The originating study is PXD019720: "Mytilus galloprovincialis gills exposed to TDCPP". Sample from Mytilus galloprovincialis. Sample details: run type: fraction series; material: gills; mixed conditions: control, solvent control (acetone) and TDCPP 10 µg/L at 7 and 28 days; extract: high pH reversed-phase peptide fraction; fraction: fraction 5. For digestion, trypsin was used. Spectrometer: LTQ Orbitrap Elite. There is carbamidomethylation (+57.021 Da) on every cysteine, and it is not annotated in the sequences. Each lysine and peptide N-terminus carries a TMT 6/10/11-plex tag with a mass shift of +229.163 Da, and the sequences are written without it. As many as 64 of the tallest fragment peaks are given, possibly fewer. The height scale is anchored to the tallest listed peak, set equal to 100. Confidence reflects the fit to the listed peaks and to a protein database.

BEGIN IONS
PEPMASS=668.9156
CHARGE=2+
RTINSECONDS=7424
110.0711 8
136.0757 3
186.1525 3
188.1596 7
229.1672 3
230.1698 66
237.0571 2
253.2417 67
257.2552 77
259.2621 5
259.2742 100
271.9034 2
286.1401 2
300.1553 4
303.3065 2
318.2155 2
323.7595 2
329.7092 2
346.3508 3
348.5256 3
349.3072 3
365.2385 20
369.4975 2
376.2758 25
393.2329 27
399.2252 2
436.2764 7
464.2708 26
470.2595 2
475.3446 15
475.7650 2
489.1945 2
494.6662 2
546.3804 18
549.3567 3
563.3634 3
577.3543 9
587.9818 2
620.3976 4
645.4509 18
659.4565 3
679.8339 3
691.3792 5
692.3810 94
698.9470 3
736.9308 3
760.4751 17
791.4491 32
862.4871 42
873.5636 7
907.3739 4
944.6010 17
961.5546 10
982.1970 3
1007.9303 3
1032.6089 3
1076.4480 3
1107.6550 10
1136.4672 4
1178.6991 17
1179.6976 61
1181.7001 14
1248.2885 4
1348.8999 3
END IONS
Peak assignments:
Y immonium	136.0757
whole tag	230.1698
int DVA	286.1401
int ALD	300.1553
a1	365.2385
y1	376.2758
b1	393.2329
int ALDV	399.2252
a2	436.2764
b2	464.2708
y2	475.3446
y3	546.3804
a3	549.3567
b3	577.3543
y4	645.4509
b4	692.3810
y5	760.4751
b5	791.4491
b6	862.4871
y6	873.5636
y7	944.6010
b7	961.5546
ID: YALDVAVK - 99%
Formula: C57[13C]8H107N11[15N]2O16; Mass error: -0.1 ppm; Intensity explained: 50%; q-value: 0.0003; From protein: Aminopeptidase (MGAL_10B019629, A0A8B6D196); Protein positions: 307-314; Taxon: Mytilus galloprovincialis